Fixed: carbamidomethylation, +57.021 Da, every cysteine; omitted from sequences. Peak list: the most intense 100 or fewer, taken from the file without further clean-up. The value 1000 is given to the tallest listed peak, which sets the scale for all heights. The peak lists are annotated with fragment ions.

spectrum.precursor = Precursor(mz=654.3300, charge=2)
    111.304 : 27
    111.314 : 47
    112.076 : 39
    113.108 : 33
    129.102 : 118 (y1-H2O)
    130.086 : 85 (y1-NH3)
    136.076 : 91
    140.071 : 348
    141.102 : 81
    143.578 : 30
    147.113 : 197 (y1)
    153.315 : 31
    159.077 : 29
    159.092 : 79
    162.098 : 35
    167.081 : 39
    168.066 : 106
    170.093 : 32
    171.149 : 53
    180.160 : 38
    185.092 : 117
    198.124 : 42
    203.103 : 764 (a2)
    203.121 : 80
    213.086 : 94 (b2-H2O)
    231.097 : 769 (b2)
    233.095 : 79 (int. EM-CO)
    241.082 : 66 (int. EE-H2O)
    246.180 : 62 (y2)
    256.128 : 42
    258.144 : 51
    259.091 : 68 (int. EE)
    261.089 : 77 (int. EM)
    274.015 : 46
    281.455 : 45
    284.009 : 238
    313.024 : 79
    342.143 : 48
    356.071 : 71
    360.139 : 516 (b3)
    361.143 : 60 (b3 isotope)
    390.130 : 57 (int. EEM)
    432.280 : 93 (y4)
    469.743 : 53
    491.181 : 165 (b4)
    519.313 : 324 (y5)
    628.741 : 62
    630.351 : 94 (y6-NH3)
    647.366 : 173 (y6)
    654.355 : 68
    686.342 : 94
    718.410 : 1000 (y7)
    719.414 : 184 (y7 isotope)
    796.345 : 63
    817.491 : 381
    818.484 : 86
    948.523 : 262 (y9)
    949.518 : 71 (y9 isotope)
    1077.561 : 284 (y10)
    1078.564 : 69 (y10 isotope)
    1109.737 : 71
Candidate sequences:
1) TEEMVAQSSVVK: 99%
Modified residues: none
Molecular formula: C54H94N14O21S
Monoisotopic mass: 1306.6439 Da
Mass error: +1.2 ppm
Species: Homo sapiens
Order not fixed by the main ion series: T1-E2, S9-V10

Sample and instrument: The origin of the sample is Homo sapiens. The data were collected using HCD fragmentation.